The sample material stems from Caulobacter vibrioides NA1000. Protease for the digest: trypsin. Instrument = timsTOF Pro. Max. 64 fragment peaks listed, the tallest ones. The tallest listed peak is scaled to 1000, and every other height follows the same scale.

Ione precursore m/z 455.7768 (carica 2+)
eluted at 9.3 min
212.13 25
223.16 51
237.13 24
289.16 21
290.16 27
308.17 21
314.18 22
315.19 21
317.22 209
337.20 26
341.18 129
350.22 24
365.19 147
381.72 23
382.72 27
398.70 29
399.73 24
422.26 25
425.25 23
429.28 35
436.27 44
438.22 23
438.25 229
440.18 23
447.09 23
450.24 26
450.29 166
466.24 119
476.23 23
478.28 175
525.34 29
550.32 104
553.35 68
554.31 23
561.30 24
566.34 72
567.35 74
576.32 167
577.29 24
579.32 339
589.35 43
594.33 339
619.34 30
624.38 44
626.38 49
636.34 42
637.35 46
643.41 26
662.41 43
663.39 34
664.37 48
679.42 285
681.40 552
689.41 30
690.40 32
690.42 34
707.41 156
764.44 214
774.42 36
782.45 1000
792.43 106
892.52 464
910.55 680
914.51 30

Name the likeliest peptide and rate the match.
KTGAVHIGK
How sure: very high, 99%
Not ruled out: -

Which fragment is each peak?
y3+ +IGK at 317.22 | y5+ +VH at 553.35 | y6+ +A at 624.38 | y7+ +G at 681.40 | y8+ +T at 782.45 | b6+ at 594.33 | b7+ +I at 707.41 | b8+ +G at 764.44 | b8++ at 382.72 | y4-H2O+ at 436.27 | y7-NH3+ at 664.37 | b4-NH3+ at 341.18 | b6-H2O+ at 576.32 | b6-NH3++ at 289.16 | b7-H2O+ at 689.41 | b7-NH3+ at 690.40 | a6+ at 566.34 | a7+ at 679.42 | precursor+ at 910.55 | internal-VH at 237.13 | internal-AVH at 308.17 | internal-GAVH at 365.19

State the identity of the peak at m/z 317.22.
The peak at m/z 317.22 is the ion y3+, which here means the last 3 residues (IGK), charge 1+.

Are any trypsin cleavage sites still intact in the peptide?
1, after K1.

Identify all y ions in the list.
y3, y5, y6, y7 and y8.

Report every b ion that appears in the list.
b6, b7 and b8.